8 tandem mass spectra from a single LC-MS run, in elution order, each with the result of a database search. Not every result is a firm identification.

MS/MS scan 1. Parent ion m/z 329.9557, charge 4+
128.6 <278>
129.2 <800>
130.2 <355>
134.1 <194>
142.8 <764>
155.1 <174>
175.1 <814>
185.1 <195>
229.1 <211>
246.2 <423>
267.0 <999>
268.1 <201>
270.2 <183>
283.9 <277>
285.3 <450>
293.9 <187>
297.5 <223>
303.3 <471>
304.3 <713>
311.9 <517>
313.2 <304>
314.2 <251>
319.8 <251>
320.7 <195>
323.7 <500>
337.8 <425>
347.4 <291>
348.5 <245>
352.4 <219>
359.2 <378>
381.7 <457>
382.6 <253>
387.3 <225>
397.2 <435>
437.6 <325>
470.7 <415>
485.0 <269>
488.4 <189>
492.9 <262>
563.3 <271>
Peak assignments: -
Putative peptide: no peptide assigned

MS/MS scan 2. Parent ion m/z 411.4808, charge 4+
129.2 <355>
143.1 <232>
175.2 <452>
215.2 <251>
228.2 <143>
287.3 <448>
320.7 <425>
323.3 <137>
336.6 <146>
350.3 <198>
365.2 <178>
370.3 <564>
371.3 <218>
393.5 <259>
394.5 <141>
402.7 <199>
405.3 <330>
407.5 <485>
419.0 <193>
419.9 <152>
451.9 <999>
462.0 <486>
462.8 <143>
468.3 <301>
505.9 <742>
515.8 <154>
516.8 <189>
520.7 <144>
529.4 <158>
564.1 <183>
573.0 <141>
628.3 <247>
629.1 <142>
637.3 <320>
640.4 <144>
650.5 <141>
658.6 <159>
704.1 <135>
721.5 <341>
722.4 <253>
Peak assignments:
- 175.2: y(1)
- 320.7: y(5)++
- 370.3: y(6)++
- 451.9: y(7)++
- 468.3: y(11)+++
- 505.9: y(12)+++
- 515.8: y(8)++
- 573.0: y(9)++
- 637.3: y(10)++
- 640.4: y(5)
Putative peptide: KLEQNKYVPRPDR, tentative; else KIEQNKYVPRPDR, tentative
Mass alone cannot separate the I and L versions.

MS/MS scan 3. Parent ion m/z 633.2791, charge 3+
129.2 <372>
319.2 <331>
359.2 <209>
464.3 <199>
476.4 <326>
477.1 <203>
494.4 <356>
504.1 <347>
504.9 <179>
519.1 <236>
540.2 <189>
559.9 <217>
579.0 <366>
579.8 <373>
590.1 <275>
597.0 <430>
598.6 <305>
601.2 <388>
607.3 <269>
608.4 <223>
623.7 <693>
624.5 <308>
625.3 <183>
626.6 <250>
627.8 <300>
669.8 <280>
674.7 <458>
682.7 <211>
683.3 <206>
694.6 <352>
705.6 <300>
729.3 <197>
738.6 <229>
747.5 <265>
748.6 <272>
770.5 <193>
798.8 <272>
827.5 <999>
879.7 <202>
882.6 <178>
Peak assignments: -
Putative peptide: no peptide assigned

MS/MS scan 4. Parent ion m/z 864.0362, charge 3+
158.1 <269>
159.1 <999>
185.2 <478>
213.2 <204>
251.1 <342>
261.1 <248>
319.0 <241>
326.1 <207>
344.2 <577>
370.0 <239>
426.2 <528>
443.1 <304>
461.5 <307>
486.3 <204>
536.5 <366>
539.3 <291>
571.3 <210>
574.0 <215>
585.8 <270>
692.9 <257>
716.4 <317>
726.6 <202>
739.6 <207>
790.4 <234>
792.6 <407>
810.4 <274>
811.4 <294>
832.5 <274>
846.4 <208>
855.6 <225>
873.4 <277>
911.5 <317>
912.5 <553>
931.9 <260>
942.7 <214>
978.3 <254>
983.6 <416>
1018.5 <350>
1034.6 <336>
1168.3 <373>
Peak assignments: -
Putative peptide: no peptide assigned

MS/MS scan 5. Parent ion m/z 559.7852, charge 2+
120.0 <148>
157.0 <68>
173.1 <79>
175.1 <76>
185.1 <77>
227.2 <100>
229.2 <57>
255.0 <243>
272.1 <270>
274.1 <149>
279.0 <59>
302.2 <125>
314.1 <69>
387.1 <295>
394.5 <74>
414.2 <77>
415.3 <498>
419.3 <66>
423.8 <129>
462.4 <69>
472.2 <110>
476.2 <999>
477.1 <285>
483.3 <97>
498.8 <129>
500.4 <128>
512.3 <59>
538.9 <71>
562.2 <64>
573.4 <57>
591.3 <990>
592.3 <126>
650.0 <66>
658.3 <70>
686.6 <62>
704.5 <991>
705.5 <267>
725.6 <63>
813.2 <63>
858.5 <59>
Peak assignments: -
Putative peptide: not identified

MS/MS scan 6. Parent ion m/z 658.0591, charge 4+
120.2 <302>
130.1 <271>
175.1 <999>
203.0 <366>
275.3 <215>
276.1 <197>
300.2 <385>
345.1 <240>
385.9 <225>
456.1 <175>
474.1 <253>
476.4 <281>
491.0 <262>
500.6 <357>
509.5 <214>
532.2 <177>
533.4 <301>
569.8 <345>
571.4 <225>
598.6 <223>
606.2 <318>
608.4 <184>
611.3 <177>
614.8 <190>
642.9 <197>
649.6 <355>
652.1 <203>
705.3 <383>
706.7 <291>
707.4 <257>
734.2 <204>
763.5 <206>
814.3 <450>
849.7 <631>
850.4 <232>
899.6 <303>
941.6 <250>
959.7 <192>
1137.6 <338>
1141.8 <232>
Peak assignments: -
Putative peptide: no reliable match

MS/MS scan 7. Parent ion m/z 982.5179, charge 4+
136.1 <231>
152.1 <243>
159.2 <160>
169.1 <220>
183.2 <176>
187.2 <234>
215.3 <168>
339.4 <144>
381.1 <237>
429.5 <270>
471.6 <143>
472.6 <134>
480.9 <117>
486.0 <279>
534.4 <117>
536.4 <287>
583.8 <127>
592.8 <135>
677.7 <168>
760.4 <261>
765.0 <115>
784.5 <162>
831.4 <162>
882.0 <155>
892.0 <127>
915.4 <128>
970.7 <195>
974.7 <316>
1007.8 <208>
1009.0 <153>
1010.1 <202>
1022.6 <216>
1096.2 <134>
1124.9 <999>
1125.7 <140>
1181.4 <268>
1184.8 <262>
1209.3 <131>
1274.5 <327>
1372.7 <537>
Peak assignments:
- 159.2: W immonium
- 187.2: a(2)
- 215.3: b(2)
- 536.4: b(10)++
- 592.8: b(11)++
- 915.4: y(26)+++
- 970.7: b(28)+++
- 974.7: b(9)
- 1096.2: y(21)++
- 1124.9: y(22)++
- 1181.4: y(23)++
- 1184.8: b(11)
- 1274.5: y(24)++
Putative peptide: TLPPRAPLQPIPVWIGSSPTEGAMALAREEQEAQASK, good
Mods: none
Calculated mass: 3926.0360 Da
Mass error: +1.6 ppm
Order not fixed by the main ion series: T1-L2, P3-Q9, P12-V13, S17-R28, E29-K37

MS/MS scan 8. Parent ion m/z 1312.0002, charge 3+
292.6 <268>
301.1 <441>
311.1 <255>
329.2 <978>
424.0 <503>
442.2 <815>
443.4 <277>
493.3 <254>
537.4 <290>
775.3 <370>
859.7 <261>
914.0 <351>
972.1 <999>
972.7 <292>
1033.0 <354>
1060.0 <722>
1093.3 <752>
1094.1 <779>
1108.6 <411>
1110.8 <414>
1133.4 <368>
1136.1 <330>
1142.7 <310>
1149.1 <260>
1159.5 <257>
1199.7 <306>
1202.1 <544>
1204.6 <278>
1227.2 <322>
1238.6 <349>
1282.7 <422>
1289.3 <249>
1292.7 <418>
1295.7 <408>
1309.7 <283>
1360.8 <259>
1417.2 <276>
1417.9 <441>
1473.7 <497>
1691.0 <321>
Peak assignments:
- 301.1: a(3)
- 311.1: b(3)-H2O
- 329.2: b(3)
- 442.2: b(4)
- 443.4: b(4) iso1
- 537.4: b(5)-H2O
- 859.7: y(15)++
- 972.1: y(18)++
- 1093.3: y(20)++
- 1142.7: y(21)++
- 1159.5: y(10)
- 1417.2: y(26)++
- 1473.7: y(27)++
Putative peptide: NTLLIMTSNLGSEYLVNQPAGQDTDVVRDEVMGVVR, good
Mods: none
Calculated mass: 3932.9612 Da
Mass error: +4.5 ppm
Order not fixed by the main ion series: N1-L3, I5-N9, G11-L15, N17-Q18, P19-G21, Q22-V26, V27-R36

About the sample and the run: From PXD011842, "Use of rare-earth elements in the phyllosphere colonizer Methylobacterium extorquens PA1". The sample comes from Methylorubrum extorquens PA1. Recorded for this sample: strain: PA1; material: bacterial cells. Protein digestion was performed with trypsin. These are HCD spectra acquired on Orbitrap Fusion. MS2 resolution: low (0.5 m/z tolerance).